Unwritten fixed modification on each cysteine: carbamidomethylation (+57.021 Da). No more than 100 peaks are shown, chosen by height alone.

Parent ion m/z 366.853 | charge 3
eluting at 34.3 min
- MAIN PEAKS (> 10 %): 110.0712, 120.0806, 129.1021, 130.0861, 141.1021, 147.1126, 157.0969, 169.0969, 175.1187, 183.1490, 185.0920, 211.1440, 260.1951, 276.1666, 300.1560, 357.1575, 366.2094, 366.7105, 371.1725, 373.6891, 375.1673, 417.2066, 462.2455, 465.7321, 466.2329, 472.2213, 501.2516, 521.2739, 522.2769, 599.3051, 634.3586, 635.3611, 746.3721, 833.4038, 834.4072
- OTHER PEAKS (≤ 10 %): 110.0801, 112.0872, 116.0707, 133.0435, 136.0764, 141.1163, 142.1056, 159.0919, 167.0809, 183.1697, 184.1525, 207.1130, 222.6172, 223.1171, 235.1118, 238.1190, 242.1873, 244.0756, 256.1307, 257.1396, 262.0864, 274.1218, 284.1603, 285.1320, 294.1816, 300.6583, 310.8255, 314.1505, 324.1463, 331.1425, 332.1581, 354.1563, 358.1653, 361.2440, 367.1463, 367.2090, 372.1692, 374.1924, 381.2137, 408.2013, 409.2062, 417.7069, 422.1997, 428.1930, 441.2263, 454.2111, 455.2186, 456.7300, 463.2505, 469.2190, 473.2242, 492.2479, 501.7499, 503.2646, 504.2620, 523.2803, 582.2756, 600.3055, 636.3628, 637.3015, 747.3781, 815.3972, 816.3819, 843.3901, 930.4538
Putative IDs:
1. PAPSFHWTR (confident)
Modified residues: none | Peptide ends: one end was not made by the enzyme | Residues whose order the peaks leave open: none
Fragment matches: 175.1187 = y1, 276.1666 = y2, 462.2455 = y3, 599.3051 = y4, 300.1560 = y4²⁺, 746.3721 = y5, 373.6891 = y5²⁺, 833.4038 = y6, 417.2066 = y6²⁺, 930.4538 = y7, 465.7321 = y7²⁺, 310.8255 = y7³⁺, 501.2516 = y8²⁺, 169.0969 = b2, 582.2756 = y4-NH3, 815.3972 = y6-H2O, 816.3819 = y6-NH3, 408.2013 = y6-H2O²⁺, 456.7300 = y7-H2O²⁺, 492.2479 = y8-H2O²⁺, 141.1021 = a2, 157.0969 = internal-PS-CO, 167.0809 = internal-PS-H2O, 185.0920 = internal-PS, 238.1190 = internal-APS-H2O, 256.1307 = internal-APS, 257.1396 = internal-FH-CO, 285.1320 = internal-FH, 314.1505 = internal-PSF-H2O, 324.1463 = internal-HW, 332.1581 = internal-PSF, 354.1563 = internal-SFH-H2O, 372.1692 = internal-SFH, 469.2190 = internal-PSFH, 110.0712 = imm. H, 112.0872 = imm. R-NH3, 120.0806 = imm. F, 159.0919 = imm. W, 142.1056 = a2+i, 300.6583 = y4²⁺+i, 374.1924 = y5²⁺+i, 417.7069 = y6²⁺+i, 463.2505 = y3+i, 466.2329 = y7²⁺+i, 501.7499 = y8²⁺+i, 600.3055 = y4+i, 747.3781 = y5+i, 834.4072 = y6+i

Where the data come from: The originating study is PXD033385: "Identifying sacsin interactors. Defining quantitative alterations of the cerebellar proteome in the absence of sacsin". The study covers Homo sapiens and Mus musculus. Cleavage enzyme: trypsin. Fragmentation type: HCD.